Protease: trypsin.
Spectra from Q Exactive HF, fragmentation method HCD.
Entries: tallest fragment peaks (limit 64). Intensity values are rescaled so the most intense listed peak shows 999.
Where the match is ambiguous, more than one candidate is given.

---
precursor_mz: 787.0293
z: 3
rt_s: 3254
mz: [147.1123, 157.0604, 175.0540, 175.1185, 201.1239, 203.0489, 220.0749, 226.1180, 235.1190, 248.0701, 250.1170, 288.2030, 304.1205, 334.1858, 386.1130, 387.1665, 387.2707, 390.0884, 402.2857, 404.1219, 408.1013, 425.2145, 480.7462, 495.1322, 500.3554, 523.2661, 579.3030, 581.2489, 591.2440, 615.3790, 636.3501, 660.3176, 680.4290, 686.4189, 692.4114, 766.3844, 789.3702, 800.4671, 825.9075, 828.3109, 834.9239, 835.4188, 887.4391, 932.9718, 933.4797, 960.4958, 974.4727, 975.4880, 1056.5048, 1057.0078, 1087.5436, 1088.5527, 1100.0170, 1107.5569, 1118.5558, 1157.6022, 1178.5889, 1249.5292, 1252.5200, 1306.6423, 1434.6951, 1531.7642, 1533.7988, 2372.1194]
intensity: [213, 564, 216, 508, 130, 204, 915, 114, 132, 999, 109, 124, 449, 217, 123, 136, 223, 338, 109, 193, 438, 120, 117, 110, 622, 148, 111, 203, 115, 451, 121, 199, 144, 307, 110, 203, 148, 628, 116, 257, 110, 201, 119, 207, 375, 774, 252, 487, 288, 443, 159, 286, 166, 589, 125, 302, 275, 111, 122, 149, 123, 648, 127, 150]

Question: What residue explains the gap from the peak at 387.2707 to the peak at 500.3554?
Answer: Taking the difference yields 113.0847, in agreement with leucine or isoleucine (L/I), residue mass 113.0841.

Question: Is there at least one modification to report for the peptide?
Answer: Yes, it carries carbamidomethylation on C1, carbamidomethylation on C3 and carbamidomethylation on C13.

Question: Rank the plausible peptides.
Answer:
  C[+57.0215]SC[+57.0215]SPVHPQQAFC[+57.0215]NADIVIR 0.99

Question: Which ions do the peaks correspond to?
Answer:
b2: 248.0701
a2: 220.0749
y8: 960.4958
y13: 1531.7642
y7: 800.4671
y4: 500.3554
y9: 1107.5569
y1: 175.1185
y5: 615.3790
y18 2+ isotope: 1057.0078
b3: 408.1013
y16 2+ isotope: 933.4797
b3-H2O: 390.0884
y6: 686.4189
y18 2+: 1056.5048
y10: 1178.5889
b7: 828.3109
y3: 387.2707
internal PVH: 334.1858
y16 2+: 932.9718
y13 2+: 766.3844
y14 2+ isotope: 835.4188
y19 2+: 1100.0170
y11: 1306.6423
internal HP: 235.1190
y2: 288.2030
y12: 1434.6951
b11: 1252.5200
internal PQQA: 425.2145
y8 2+: 480.7462
y14-H2O 2+: 825.9075
b10 2+: 591.2440
internal PQ: 226.1180
b4: 495.1322
y14 2+: 834.9239

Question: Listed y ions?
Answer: y1, y2, y3, y4, y5, y6, y7, y8, y9, y10, y11, y12, y13, y14, y16, y18 and y19.

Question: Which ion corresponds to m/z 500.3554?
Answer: The peak at m/z 500.3554 belongs to y4, i.e. the last 4 residues (IVIR), charge 1+.

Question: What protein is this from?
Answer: Metalloproteinase inhibitor 2 (TIMP2, P16368), residues 27 to 46.